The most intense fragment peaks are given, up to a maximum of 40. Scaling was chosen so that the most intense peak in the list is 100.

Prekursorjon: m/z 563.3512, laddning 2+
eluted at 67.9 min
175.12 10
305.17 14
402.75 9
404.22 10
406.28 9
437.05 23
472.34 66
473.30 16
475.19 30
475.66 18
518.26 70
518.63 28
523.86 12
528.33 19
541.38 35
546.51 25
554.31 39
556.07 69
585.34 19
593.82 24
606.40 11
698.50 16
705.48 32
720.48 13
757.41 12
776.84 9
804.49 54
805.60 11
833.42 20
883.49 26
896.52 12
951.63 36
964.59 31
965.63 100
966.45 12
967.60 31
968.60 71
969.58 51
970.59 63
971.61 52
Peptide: (tmtpro)-TVTVVFR
Confidence in the match: high
Modifications: a TMTpro tag on the N-terminus; Molecular formula: C46[13C]7H89N11[15N]2O13; Matched intensity: 20%; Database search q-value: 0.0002; Residues whose order the peaks leave open: V2-T3
Peak identities:
ion	m/z
y1	175.12
y6	720.48
b1	406.28
b3	606.40
b4	705.48
b5	804.49
b6	951.63
y2-NH3	305.17
y3-NH3	404.22
precursor-H2O²⁺	554.31
b5 M+1	805.60

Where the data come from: The biological material was derived from Streptomyces formicae. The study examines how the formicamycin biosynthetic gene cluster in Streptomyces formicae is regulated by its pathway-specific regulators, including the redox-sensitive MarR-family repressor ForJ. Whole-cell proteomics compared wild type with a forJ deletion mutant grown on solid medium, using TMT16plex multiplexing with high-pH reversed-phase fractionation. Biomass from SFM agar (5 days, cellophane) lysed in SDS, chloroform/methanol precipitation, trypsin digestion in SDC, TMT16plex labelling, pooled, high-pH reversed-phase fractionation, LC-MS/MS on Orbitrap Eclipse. Sample conditions: material: whole-cell biomass; medium: SFM agar; time: 5 days growth. Peptides were generated by digestion with trypsin. Instrument: Orbitrap Eclipse; fragmentation: CID. Fragments were measured at unit resolution, so match them within 0.5 m/z.